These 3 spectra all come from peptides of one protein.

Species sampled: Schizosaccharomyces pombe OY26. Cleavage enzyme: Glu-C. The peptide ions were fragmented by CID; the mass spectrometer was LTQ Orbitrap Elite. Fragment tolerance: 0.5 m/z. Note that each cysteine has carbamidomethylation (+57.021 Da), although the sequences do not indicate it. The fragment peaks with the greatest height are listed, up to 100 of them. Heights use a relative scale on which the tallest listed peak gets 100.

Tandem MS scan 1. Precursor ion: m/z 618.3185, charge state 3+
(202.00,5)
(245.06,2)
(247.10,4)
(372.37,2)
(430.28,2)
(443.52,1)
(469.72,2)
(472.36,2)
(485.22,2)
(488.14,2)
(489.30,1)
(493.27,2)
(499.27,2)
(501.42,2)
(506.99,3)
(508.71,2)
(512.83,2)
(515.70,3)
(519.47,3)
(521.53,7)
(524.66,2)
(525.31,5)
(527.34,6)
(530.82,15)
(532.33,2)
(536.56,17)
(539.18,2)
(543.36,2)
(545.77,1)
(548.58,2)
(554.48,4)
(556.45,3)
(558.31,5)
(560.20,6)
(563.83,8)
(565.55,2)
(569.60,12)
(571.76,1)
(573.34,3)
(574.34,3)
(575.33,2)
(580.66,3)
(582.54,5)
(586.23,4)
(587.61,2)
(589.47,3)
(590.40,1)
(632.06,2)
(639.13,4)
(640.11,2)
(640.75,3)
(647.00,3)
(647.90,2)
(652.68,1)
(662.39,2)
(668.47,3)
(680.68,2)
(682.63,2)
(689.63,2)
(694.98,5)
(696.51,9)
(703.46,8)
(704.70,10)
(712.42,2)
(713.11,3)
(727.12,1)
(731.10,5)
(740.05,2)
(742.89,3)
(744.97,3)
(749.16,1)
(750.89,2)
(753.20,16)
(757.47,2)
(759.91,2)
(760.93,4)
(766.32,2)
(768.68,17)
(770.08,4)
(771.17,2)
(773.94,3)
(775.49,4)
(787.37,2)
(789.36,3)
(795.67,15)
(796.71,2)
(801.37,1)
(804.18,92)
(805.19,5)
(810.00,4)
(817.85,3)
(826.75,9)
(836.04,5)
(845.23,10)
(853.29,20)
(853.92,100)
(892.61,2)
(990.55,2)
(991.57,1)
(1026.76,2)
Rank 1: SNLDIHKDKLDQQAVE (0.99)
Annotated peaks: 202.00 = b_2+, 247.10 = y_2+, 525.31 = b_5-H2O+, 536.56 = b_14+++, 569.60 = b_15+++, 703.46 = y_12-H2O++, 704.70 = b_12++, 768.68 = b_13++, 770.08 = y_13++, 804.18 = b_14++, 826.75 = y_14++, 853.92 = b_15++

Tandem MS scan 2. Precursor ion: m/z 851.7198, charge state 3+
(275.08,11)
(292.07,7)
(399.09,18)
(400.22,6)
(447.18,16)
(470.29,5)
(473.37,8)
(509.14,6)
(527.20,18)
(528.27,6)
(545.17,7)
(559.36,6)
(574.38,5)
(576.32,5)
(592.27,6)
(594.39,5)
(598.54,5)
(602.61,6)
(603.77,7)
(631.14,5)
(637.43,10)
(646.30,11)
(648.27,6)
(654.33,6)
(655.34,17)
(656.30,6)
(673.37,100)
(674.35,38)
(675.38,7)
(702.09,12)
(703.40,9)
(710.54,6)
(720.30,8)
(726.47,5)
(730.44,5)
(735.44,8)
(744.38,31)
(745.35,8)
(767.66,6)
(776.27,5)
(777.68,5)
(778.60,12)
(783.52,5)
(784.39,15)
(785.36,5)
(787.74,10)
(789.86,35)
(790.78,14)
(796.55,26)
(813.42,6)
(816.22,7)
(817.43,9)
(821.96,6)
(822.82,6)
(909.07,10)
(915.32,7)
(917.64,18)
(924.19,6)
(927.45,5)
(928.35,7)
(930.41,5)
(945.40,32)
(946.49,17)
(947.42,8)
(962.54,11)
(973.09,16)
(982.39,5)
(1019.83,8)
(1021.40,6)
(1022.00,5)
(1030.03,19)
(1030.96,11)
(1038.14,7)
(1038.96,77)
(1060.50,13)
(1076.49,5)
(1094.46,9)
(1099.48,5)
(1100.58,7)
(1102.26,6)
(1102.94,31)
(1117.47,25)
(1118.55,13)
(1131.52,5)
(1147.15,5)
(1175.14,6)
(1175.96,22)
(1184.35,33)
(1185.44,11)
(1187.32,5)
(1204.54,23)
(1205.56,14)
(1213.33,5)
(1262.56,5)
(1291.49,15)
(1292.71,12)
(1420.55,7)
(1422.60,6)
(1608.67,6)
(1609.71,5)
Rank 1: SVYKNQNQGNESSGDNSAPEGDKK (0.99)
Annotated peaks: 275.08 = y_2+, 447.18 = y_4+, 576.32 = y_5+, 592.27 = b_5+, 637.43 = y_13-H2O++, 646.30 = y_13++, 655.34 = y_6-H2O+, 673.37 = y_6+, 674.35 = y_6+ iso1, 703.40 = b_6-NH3+, 720.30 = b_6+, 744.38 = y_7+, 745.35 = y_7+ iso1, 789.86 = y_22+++, 796.55 = y_16++, 813.42 = y_8-H2O+, 817.43 = b_7-NH3+, 917.64 = y_18++, 927.45 = y_9-H2O+, 945.40 = y_9+, 946.49 = y_9+ iso1, 962.54 = b_8+, 1060.50 = y_10+, 1099.48 = y_11-H2O+, 1102.94 = y_21++, 1117.47 = y_11+, 1118.55 = y_11+ iso1, 1184.35 = y_22++, 1204.54 = y_12+, 1205.56 = y_12+ iso1, 1262.56 = b_11+, 1291.49 = y_13+, 1420.55 = y_14+, 1608.67 = b_15+, 1609.71 = b_15+ iso1

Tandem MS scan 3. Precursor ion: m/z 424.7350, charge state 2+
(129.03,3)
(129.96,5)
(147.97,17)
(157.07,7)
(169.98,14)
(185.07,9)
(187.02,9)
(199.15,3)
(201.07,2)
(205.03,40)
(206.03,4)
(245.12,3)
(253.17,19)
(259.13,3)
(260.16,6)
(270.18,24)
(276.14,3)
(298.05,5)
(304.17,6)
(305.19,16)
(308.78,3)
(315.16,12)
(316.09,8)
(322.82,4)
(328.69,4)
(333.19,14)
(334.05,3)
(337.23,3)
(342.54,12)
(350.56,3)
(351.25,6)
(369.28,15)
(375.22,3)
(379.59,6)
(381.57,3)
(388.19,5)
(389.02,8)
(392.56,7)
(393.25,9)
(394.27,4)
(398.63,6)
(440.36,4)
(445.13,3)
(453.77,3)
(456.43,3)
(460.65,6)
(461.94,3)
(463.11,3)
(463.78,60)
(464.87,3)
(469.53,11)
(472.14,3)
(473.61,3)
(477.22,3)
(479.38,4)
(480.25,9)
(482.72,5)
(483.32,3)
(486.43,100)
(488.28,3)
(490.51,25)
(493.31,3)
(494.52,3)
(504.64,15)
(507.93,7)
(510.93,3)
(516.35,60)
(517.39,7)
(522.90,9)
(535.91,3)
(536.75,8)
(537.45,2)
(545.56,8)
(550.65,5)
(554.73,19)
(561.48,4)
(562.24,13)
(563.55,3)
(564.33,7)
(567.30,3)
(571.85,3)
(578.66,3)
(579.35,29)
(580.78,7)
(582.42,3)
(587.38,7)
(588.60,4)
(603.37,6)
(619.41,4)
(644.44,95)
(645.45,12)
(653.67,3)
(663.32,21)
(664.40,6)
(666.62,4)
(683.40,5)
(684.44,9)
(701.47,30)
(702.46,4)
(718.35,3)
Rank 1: IRVFQGE (0.99)
Annotated peaks: 147.97 = y_1+, 205.03 = y_2+, 253.17 = b_2-NH3+, 270.18 = b_2+, 315.16 = y_3-H2O+, 333.19 = y_3+, 351.25 = b_3-H2O+, 369.28 = b_3+, 480.25 = y_4+, 516.35 = b_4+, 517.39 = b_4+ iso1, 562.24 = y_5-NH3+, 579.35 = y_5+, 644.44 = b_5+, 645.45 = b_5+ iso1, 683.40 = b_6-H2O+, 684.44 = b_6-NH3+, 701.47 = b_6+, 702.46 = b_6+ iso1, 718.35 = y_6-NH3+

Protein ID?
Iron-sulfur cluster biogenesis chaperone, mitochondrial (ssc1, P22774).

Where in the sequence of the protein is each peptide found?
IRVFQGE (481-487), SNLDIHKDKLDQQAVE (591-606), SVYKNQNQGNESSGDNSAPEGDKK (651-674).

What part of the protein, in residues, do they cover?
47 of the 674 residues, or 7%.